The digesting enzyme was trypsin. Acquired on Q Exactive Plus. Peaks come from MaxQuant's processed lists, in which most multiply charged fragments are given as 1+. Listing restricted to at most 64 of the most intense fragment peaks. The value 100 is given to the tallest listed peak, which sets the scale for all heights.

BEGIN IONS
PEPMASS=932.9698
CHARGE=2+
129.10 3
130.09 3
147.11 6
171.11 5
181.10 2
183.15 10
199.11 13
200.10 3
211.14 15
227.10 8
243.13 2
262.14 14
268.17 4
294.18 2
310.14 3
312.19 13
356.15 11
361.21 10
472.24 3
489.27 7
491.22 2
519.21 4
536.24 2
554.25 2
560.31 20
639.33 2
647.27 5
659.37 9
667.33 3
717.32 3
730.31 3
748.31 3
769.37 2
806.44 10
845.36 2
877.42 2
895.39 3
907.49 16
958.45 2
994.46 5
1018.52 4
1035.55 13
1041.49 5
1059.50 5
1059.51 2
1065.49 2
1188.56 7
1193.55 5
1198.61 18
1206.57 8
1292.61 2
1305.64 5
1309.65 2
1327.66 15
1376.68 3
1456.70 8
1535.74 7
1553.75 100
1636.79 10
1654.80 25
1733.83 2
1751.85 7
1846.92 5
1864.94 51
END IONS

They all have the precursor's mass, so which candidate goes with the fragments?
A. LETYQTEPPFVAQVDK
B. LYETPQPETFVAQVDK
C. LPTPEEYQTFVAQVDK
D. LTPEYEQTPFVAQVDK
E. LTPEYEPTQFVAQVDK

Answer C: LPTPEEYQTFVAQVDK. Matched b and y ions per candidate: 13 for A, 14 for B, 23 for C, 14 for D and 15 for E.

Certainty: 99%
Assignments: 129.10 y_1-H2O+, 130.09 y_1-NH3+, 147.11 y_1+, 171.11 internal-VA, 181.10 internal-PT-H2O, 183.15 a_2+, 199.11 internal-PT, 200.10 internal-AQ, 211.14 b_2+, 227.10 internal-PE, 262.14 y_2+, 294.18 b_3-H2O+, 312.19 b_3+, 356.15 internal-PEE, 361.21 y_3+, 472.24 y_4-NH3+, 489.27 y_4+, 519.21 internal-PEEY, 554.25 internal-PTPEE, 560.31 y_5+, 647.27 internal-PEEYQ, 659.37 y_6+, 667.33 b_6+, 717.32 internal-PTPEEY, 748.31 internal-PEEYQT, 806.44 y_7+, 907.49 y_8+, 958.45 b_8+, 1018.52 y_9-NH3+, 1035.55 y_9+, 1041.49 b_9-H2O+, 1059.50 b_9+, 1188.56 b_10-H2O+, 1198.61 y_10+, 1206.57 b_10+, 1305.64 b_11+, 1309.65 y_11-H2O+, 1327.66 y_11+, 1376.68 b_12+, 1456.70 y_12+, 1535.74 y_13-H2O+, 1553.75 y_13+, 1636.79 y_14-H2O+, 1654.80 y_14+, 1733.83 y_15-H2O+, 1751.85 y_15+, 1864.94 p+